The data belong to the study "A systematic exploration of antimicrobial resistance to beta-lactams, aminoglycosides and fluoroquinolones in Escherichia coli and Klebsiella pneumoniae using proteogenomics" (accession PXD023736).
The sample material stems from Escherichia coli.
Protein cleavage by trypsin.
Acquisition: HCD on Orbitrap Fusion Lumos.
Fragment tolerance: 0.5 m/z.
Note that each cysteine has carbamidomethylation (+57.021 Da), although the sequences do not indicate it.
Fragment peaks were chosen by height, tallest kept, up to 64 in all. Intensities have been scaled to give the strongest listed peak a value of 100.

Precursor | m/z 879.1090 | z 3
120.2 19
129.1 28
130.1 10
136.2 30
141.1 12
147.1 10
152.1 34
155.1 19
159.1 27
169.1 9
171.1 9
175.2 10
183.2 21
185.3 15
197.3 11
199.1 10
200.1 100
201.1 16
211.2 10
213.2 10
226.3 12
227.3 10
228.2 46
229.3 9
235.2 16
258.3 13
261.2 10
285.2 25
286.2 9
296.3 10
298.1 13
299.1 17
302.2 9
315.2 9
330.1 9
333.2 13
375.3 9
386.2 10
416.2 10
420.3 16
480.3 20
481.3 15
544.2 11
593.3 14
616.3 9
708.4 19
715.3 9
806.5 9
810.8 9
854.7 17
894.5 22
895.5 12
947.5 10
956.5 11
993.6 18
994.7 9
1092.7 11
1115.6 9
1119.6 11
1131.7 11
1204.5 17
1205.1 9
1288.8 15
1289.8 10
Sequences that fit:
1) NIGVNDWQPHANPVVVWDIFGEK with an M+1 precursor (50%)
2) NIGVNDWQPHAN[Deamidated]PVVVWDIFGEK (35%)
The extra dalton could be deamidation or an isotope peak.
Protein: Uncharacterized protein YjgR (yjgR, P39342) | Protein positions: 82-104 | Taxon: Escherichia coli | Precursor neutral mass: 2634.305 Da (M+1 peak)
Interpreted peaks for the first candidate: a(2) 200.1, b(2) 228.2, y(1)-H2O 129.1, imm W 159.1, b(3) 285.2, y(7) 894.5, y(4) 480.3, imm F 120.2, y(6) 708.4, y(8) 993.6, y(15) 2+ 854.7, y(11) 1288.8, y(5) 593.3, y(3) 333.2, y(7) isotope 895.5, y(9) 1092.7, y(11) isotope 1289.8, y(1) 147.1, y(8) isotope 994.7